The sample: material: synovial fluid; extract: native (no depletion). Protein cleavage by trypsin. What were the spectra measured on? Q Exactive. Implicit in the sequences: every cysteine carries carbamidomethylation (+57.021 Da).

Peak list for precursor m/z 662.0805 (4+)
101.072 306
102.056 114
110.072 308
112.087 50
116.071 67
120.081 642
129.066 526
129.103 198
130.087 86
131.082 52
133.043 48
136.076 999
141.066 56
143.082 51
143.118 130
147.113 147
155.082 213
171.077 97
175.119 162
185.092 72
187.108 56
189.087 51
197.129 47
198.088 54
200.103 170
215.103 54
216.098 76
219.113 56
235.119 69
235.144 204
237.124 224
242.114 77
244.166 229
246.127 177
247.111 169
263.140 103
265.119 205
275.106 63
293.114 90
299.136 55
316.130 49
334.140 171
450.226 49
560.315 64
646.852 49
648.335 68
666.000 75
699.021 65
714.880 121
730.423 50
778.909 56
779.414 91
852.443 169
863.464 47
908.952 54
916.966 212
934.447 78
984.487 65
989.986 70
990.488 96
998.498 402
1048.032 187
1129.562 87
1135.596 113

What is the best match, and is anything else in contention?
AGASTYVYEFQHRPSFSSVMRPK (0.99)

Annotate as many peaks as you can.
immonium Y (136.076), immonium F (120.081), b2 (129.066), y16++ (998.498), immonium H (110.072), a2 (101.072), y2 (244.166), int. TY-CO (237.124), y15++ (916.966), int. TY (265.119), int. YV-CO (235.144), y1-H2O (129.103), y17++ (1048.032), b3 (200.103), y14++ (852.443), y1 (147.113), y12++ (714.880), immonium E (102.056), y10 (1135.596), int. YV (263.140), int. ST-H2O (171.077), y16-NH3++ isotope (990.488), y13++ isotope (779.414), int. YE (293.114), y18++ (1129.562), y1-NH3 (130.087), int. GAS (216.098), y16+++ (666.000), int. PS (185.092), y16-NH3++ (989.986), y17+++ (699.021), int. SV (187.108), y13++ (778.909), int. GAS-H2O (198.088), int. ST (189.087), immonium R-NH3 (112.087)

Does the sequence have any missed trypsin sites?
There are none.

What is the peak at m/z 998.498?
Ion: y16++. m/z: 998.498. Corresponds to the last 16 residues (YEFQHRPSFSSVMRPK), charge 2+.

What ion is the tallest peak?
The peak at m/z 136.076 belongs to immonium Y, i.e. the immonium ion of tyrosine.